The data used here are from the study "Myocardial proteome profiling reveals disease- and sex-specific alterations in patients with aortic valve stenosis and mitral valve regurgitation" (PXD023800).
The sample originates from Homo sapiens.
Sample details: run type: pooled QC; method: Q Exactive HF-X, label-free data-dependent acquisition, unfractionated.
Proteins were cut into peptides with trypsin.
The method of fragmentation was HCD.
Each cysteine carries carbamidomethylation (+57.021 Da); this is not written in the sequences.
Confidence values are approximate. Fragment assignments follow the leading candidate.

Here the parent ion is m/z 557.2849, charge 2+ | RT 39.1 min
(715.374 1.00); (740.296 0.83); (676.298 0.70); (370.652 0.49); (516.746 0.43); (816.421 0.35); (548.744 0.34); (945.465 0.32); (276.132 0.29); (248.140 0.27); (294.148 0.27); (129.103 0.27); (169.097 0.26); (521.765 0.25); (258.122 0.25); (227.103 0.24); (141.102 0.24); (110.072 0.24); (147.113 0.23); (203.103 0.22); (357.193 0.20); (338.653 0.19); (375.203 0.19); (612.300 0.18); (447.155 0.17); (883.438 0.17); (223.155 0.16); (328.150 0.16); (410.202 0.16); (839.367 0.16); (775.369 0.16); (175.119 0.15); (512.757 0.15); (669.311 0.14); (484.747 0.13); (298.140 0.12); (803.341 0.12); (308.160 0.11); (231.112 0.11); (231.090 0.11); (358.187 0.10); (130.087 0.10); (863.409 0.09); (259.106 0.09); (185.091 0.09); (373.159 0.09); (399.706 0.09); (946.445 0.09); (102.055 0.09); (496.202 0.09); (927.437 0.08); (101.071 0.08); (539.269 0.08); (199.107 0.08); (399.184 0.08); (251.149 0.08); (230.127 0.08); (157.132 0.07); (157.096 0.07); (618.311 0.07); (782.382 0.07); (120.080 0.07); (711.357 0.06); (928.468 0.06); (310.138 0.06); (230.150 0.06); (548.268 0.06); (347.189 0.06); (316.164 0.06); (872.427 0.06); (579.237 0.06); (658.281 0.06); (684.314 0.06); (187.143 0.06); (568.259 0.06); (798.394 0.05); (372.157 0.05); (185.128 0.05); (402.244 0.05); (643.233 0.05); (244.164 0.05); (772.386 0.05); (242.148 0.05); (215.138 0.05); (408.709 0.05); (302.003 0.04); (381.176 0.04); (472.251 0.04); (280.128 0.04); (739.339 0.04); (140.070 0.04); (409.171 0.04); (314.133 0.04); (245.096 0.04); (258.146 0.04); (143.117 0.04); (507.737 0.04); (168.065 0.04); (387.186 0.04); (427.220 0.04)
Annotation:
- y1 +R, 175.12
- y3 +NL, 402.24
- y5 +SE, 618.31
- y6 +P, 715.37
- y6^2, 358.19
- y7 +T, 816.42
- y7^2, 408.71
- y8 +E, 945.47
- y9^2 +P, 521.77
- b2 +AP, 169.10
- b3 +E, 298.14
- b4 +T, 399.18
- y7-H2O^2, 399.71
- y8-H2O, 927.44
- y9-H2O^2, 512.76
- b3-H2O, 280.13
- b4-H2O, 381.18
- a2, 141.10
- prec-H2O^2, 548.27
- internal PET-H2O, 310.14
- internal PSE, 314.13
- internal PET, 328.15
- immonium E, 102.06
Interpretation: APETPSENLR (high)
Mods: none
Elemental formula: C46H76N14O18
Calculated mass: 1112.5462 Da
Matched intensity: 27%
Bonds covered: 7 of 9
Organism: Homo sapiens
Measured neutral mass: 1112.555 Da